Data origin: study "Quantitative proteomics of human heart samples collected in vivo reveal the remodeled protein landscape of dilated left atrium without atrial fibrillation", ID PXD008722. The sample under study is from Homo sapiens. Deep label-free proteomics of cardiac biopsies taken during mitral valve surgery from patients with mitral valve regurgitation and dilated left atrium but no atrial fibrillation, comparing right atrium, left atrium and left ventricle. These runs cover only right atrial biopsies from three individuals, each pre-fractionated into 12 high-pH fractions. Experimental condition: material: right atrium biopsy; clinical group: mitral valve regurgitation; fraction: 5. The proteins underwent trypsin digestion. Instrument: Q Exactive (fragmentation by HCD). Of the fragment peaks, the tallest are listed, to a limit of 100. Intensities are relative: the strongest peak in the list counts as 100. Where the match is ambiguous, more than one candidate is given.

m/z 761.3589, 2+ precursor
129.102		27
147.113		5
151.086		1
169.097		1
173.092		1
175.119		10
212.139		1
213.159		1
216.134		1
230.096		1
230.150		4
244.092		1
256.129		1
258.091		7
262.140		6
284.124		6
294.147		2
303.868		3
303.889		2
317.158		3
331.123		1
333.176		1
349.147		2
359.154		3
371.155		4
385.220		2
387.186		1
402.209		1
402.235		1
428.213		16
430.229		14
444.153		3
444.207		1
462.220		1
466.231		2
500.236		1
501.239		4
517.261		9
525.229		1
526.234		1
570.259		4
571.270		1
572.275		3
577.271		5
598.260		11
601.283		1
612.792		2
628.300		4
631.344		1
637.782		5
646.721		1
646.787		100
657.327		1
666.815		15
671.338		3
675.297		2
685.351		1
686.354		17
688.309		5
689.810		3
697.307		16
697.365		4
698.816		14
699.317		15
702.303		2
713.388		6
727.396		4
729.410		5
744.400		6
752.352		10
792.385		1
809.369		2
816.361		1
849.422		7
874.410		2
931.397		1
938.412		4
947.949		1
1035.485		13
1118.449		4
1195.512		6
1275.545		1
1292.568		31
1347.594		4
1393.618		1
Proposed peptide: KTPC[+57.0215]GEGSKTWDR
Confidence in the match: 99%
Calculated mass: 1520.7042 Da
Precursor error: -0.6 ppm
Share of listed intensity explained: 49%
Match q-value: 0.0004
Protein: Small ribosomal subunit protein uS10 (RPS20, P60866)
Species: Homo sapiens
Assignments: 646.787 is y11^2 | 1292.568 is y11 | 697.307 is y12^2 | 1035.485 is y9 | 598.260 is y10^2 | 752.352 is p-18^2 | 175.119 is y1 | 258.091 is int PC[+57.0215] | 849.422 is y7 | 1195.512 is y10 | 688.309 is y12-18^2 | 637.782 is y11-18^2 | 577.271 is y4 | 230.150 is b2 | 1347.594 is b12 | 444.153 is int PC[+57.0215]GE | 212.139 is b2-18 | 230.096 is int PC[+57.0215]-28 | 1275.545 is y11-17 | 1393.618 is y12 | 244.092 is int GEG | 331.123 is int GEGS | 216.134 is int SK